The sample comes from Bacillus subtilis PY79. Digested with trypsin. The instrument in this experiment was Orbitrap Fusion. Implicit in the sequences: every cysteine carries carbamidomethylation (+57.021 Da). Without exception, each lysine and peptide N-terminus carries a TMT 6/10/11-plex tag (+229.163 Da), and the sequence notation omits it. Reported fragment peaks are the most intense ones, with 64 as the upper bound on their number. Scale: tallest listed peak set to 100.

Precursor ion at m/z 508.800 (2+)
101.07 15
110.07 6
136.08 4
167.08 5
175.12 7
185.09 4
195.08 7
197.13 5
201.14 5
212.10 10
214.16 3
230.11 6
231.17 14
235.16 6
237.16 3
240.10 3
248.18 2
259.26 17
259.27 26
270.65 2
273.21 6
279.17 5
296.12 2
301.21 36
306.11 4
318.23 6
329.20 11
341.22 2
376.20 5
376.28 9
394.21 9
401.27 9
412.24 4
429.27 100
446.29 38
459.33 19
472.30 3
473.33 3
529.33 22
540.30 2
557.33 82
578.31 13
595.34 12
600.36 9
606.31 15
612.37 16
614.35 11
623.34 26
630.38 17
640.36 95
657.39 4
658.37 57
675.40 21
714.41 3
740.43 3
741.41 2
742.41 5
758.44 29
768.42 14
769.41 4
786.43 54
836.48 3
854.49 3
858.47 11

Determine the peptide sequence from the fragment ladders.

Precursor at m/z 508.800 and 2+, hence neutral mass 1015.585 Da.

b fragments, read from the N-terminus, starting with one proton (1.007):
b1 301.21: +300.20 = A with the terminal +229.16
b2 429.27: +128.06 = Q
b3 557.33: +128.06 = Q
b4 658.37: +101.04 = T
b5 786.43: +128.06 = Q
Mass difference, last b ion to MH+ minus H2O: 212.15 = a gap that fits L/I + V (order open)

Reading, N- to C-terminus: AQQTQ[gap 212.15] (unresolved stretches are given as masses).

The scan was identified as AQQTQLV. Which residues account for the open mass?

Gap 212.15 -> LV (212.152)
Its calculated mass is 1015.586 Da, and the precursor gives 1015.585.

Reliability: strong
What each peak is: 101.07 (immonium Q); 212.10 (internal QT-H2O); 230.11 (internal QT); 231.17 (y2); 273.21 (a1); 301.21 (b1); 341.22 (y3-H2O); 401.27 (a2); 412.24 (b2-NH3); 429.27 (b2); 529.33 (a3); 540.30 (b3-NH3); 557.33 (b3); 630.38 (a4); 640.36 (b4-H2O); 658.37 (b4); 758.44 (a5); 768.42 (b5-H2O); 786.43 (b5)